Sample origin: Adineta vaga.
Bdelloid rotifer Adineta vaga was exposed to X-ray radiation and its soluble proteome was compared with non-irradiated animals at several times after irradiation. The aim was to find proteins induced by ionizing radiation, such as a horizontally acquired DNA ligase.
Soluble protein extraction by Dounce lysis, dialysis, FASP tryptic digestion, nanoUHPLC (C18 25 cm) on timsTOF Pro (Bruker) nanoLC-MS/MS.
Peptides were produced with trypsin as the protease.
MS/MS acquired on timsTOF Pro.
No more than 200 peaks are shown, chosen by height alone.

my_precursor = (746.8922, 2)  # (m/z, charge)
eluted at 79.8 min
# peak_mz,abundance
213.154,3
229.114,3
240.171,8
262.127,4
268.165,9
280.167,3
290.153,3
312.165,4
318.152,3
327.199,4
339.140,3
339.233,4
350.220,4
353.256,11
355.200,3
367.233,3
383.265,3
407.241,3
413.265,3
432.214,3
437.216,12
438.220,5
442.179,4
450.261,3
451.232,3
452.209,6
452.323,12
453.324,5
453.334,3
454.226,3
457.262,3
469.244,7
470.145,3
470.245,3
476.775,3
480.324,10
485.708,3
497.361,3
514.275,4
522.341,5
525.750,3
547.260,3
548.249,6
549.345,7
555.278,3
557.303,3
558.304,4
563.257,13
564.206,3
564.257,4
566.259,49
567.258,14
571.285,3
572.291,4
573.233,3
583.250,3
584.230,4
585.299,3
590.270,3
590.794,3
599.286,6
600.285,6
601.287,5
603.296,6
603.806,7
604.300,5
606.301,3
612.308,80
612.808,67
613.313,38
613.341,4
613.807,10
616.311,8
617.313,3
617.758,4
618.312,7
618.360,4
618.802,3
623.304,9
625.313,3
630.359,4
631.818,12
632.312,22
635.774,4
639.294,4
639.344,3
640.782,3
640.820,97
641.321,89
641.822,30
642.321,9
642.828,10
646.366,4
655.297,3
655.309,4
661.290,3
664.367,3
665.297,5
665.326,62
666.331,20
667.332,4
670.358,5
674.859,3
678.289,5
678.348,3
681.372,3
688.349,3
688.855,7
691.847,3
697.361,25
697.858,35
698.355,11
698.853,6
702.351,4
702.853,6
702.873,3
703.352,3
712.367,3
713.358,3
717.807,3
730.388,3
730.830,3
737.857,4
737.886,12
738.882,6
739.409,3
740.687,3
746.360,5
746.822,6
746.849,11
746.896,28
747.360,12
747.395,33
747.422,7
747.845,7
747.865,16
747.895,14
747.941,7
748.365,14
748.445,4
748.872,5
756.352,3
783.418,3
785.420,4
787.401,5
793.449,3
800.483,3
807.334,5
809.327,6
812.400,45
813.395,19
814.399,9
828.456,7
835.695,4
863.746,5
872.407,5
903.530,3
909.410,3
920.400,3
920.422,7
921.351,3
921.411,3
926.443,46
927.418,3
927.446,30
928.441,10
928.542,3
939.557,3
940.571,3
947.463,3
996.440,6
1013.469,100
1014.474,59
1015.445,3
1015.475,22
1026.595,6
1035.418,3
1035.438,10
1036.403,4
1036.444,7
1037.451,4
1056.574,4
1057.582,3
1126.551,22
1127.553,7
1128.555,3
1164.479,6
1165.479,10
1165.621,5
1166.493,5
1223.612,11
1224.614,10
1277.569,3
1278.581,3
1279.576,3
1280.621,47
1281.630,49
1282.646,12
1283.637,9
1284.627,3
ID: VLGPLSNFVEFDR
Confidence: confident, 99%
Alternative assignments: none close
Modified residues: none
Formula: C69H105N17O20
Calculated monoisotopic mass: 1491.7722 Da
Error: -1.6 ppm
Share of listed intensity explained: 65%
Bonds covered: 10 of 12
Fragment annotation:
1013.469: y8
640.820: y11++
641.321: y11++ M+1
612.308: y10++
612.808: y10++ M+1
665.326: y5
1014.474: y8 M+1
1281.630: y11 M+1
566.259: y4
1280.621: y11
926.443: y7
812.400: y6
613.313: y10++ M+2
697.858: y12++ M+1
747.395: prec++ M+1
641.822: y11++ M+2
927.446: y7 M+1
746.896: prec++
697.361: y12++
1126.551: y9
632.312: y11-NH3++
1015.475: y8 M+2
666.331: y5 M+1
567.258: y4 M+1
437.216: y3
737.886: prec-H2O++
452.323: a5
631.818: y11-H2O++
698.355: y12++ M+2
1223.612: y10
480.324: b5
1224.614: y10 M+1
642.321: y11++ M+3
268.165: int LGP
549.345: b6-H2O
688.855: y12-NH3++
1127.553: y9 M+1
828.456: b8
548.249: y4-H2O
698.853: y12++ M+3
996.440: y8-NH3
603.296: y10-H2O++
453.324: a5 M+1
438.220: y3 M+1
1056.574: b10
667.332: y5 M+2
355.200: int GPLS
664.367: b7-NH3
367.233: b4
909.410: y7-NH3
1057.582: b10 M+1
1128.555: y9 M+2
688.349: y12-H2O++
Probably mixed in: LTLEDLEDSWDR/2 at m/z 746.35, with y4 563.257, b5 572.291, y5 678.289, y6 807.334, y8 1035.438, y9 1164.479, y10 1277.569